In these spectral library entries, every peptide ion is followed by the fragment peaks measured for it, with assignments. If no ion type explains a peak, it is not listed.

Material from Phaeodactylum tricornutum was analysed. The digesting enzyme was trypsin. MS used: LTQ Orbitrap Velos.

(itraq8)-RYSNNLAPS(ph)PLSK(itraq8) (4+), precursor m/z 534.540
269.679	48	y2^2
451.314	195	y1
470.247	317	b5^2
510.046	82	prec-H3PO4^4
510.301	113	prec-H3PO4^4 isotope
526.790	352	b6^2
538.346	426	y2
562.307	999	b7^2
645.342	213	b9-H3PO4^2
651.434	61	y3
939.480	43	b5
Estimated probability: 99%

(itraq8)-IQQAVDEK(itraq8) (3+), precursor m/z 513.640
215.101	73	int(VD)
305.209	337	cleaved tag
397.728	87	y4^2
418.291	396	b1
451.313	851	y1
546.352	297	b2
580.357	357	y2
674.408	374	b3
695.383	999	y3
745.445	611	b4
794.449	351	y4
Estimated probability: 99%

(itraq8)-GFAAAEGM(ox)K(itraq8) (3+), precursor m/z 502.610
102.055	159	Imm-E
201.086	174	int(AE)
296.188	159	y3-CH4SO^2
299.676	162	y2^2
305.209	140	cleaved tag
328.188	244	y3^2
383.705	103	y4-H2O^2
392.711	76	y4^2
428.229	87	y5^2
451.313	816	y1
454.743	89	y6-H2O^2
481.275	274	prec-CH4SO^3
496.596	76	prec-H2O^3
496.930	77	prec-NH3^3
509.296	219	b2
580.334	800	b3
591.370	235	y3-CH4SO
598.351	145	y2
651.371	999	b4
655.369	752	y3
722.408	711	b5
766.399	111	y4-H2O
784.412	214	y4
851.446	279	b6
855.451	110	y5
908.473	176	b7
Estimated probability: 99%